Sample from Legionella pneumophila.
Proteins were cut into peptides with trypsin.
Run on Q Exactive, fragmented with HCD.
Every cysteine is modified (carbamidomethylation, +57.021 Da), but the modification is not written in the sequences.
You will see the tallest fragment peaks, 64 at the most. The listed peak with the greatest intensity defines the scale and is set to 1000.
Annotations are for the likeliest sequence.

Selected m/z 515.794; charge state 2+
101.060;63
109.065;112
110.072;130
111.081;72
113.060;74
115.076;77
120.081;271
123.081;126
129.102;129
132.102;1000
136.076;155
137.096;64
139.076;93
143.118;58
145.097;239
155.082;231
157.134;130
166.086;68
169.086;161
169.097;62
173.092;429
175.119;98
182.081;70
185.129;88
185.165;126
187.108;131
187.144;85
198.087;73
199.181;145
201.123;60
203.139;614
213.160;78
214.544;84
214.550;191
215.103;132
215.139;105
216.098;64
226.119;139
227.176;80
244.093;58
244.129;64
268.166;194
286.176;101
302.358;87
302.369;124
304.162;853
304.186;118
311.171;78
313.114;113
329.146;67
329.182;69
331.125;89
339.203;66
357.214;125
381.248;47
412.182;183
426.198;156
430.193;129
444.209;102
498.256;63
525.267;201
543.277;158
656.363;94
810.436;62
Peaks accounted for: 132.102 (y1 +L), 203.139 (y2 +A), 304.186 (y3 +T), 215.103 (b2 +VD), 329.146 (b3 +N), 430.193 (b4 +T), 543.277 (b5 +I), 656.363 (b6 +L), 185.129 (y2-H2O), 286.176 (y3-H2O), 357.214 (y4-H2O), 412.182 (b4-H2O), 525.267 (b5-H2O), 810.436 (b8-H2O), 187.108 (a2), 226.119 (int(ATA-H2O)), 244.129 (int(ATA)), 311.171 (int(NTI-H2O)), 313.114 (int(DNT-H2O)), 329.182 (int(NTI)), 331.125 (int(DNT)), 444.209 (int(DNTI))
Putative IDs: {"VDNTILATAL": "99%"}
Modified residues: none
Calculated mass: 1029.5706 Da
Cleavages seen: 8 of 9
Precursor neutral mass: 1029.573 Da
Peptide ends: one end was not made by the enzyme